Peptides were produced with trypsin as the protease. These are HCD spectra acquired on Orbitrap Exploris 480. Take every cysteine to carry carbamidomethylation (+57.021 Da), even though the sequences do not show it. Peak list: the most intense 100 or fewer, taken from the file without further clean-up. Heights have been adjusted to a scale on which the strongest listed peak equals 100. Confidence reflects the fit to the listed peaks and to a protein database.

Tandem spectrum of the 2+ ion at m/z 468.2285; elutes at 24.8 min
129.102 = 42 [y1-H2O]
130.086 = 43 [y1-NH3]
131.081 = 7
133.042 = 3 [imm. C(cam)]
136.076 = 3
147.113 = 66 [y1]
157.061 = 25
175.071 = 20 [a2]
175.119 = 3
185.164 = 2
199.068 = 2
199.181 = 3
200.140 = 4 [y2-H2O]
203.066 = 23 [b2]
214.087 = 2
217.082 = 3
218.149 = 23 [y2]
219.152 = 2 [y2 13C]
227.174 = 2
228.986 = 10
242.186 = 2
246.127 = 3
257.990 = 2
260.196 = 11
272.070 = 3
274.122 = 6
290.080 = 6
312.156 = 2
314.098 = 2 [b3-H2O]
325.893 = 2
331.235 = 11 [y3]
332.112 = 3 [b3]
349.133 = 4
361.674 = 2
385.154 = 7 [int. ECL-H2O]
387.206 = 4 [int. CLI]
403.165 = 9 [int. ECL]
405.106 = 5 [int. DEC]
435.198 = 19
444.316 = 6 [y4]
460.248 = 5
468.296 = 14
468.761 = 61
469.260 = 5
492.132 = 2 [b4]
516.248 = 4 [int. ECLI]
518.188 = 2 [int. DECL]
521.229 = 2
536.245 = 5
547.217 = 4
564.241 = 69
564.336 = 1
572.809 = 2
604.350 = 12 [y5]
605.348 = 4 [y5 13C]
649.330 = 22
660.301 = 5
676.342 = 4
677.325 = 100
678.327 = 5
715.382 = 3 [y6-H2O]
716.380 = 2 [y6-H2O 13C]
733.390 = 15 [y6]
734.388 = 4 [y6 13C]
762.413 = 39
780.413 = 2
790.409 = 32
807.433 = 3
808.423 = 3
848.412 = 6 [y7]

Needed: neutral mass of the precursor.
M = (m/z − 1.00728) × 2 = 934.442 Da.

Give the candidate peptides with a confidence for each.
SDECLIAK (high, 99%)